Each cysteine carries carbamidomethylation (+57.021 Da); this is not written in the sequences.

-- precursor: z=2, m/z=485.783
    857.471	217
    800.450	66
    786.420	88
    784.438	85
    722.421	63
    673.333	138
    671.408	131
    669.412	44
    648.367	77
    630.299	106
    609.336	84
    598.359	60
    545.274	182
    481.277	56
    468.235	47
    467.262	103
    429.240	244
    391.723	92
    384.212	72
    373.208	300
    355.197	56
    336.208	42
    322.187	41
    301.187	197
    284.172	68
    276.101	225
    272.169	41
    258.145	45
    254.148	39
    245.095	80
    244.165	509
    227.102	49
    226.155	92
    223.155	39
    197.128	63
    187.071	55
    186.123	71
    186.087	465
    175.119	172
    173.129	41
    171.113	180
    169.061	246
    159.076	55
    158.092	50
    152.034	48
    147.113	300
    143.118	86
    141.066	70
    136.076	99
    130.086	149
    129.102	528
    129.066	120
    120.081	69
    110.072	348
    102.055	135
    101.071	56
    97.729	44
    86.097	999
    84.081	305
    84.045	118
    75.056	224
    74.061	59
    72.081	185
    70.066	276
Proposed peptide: LGEGKLPEK
Certainty: very high, 99%
Lower-ranked matches: nothing close
PTMs: none | Calculated mass: 969.5495 Da | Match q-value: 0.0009 | Protein match: AP2-associated protein kinase 1 (Aak1, Q3UHJ0) | Location: 717-725 | Measured neutral mass: 969.551 Da | Stretches of unproven order: G4-L6, P7-E8
Peaks accounted for:
* 70.07 = immonium P
* 84.05 = immonium E-H2O
* 84.08 = immonium K-NH3
* 86.10 = immonium L/I
* 102.06 = immonium E
* 129.10 = y1-H2O
* 130.09 = y1-NH3
* 143.12 = a2
* 147.11 = y1
* 171.11 = b2
* 258.15 = y2-H2O
* 336.21 = y6^2+
* 355.20 = y3-H2O
* 373.21 = y3
* 391.72 = y7-H2O^2+
* 429.24 = y8^2+
* 467.26 = b5-H2O
* 598.36 = b6
* 671.41 = y6
* 800.45 = y7
* 857.47 = y8

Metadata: Sampled organism(s): Mus musculus. The sample: material: whole brain; genotype: wild type (Grb2 fl/fl control). The digestion used trypsin. Acquired on Q Exactive Plus with HCD.